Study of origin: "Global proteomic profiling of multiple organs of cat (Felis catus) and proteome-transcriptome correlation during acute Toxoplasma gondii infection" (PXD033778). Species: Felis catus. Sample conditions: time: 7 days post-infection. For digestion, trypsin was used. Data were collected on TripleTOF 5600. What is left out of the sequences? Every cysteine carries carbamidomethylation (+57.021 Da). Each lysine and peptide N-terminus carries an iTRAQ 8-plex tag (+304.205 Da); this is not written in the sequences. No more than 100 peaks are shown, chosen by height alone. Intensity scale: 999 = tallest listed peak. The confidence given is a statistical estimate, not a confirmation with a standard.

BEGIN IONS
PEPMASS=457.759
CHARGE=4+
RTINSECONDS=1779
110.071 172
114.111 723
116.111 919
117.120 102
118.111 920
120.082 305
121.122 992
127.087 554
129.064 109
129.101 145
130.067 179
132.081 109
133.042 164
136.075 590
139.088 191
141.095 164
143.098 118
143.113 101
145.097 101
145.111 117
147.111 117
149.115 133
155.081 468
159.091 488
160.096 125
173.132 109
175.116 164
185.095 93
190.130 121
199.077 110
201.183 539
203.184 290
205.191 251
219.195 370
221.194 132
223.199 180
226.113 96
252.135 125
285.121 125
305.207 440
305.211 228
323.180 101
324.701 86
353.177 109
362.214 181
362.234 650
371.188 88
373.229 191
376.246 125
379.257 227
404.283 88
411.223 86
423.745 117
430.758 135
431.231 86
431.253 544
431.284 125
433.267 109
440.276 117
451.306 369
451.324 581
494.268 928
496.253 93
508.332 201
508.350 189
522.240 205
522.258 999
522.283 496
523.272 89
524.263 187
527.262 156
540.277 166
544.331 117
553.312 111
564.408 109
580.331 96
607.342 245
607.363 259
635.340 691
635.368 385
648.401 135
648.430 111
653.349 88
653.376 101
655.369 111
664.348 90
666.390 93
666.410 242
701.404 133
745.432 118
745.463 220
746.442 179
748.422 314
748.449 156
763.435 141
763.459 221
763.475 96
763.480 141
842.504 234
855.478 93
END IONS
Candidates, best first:
  GCLLYGPPGTGK, 0.99
PTMs: only the fixed ones
Monoisotopic mass: 1827.0174 Da
Matched intensity: 45%
Cleavages seen: 9 of 11
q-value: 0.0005
Source protein: AAA+ ATPase domain-containing protein (PSMC6, A0ABI7WRC7)
Residues: 183-194
Species: Felis catus
Neutral mass: 1827.007 Da
Peak labels:
114.11  reporter ion
116.11  reporter ion
117.12  reporter ion
118.11  reporter ion
121.12  reporter ion
133.04  immonium C(cam)
136.08  immonium Y
252.14  internal-GPP
305.21  intact tag
324.70  y4-H2O 2+
362.23  b1
373.23  y5-H2O 2+
430.76  y6 2+
451.32  y1
494.27  a2
508.33  y2
522.26  b2
607.36  a3
635.34  b3
648.40  y4-H2O
666.41  y4
745.46  y5-H2O
746.44  y5-NH3
748.42  b4
763.46  y5
842.50  y6-H2O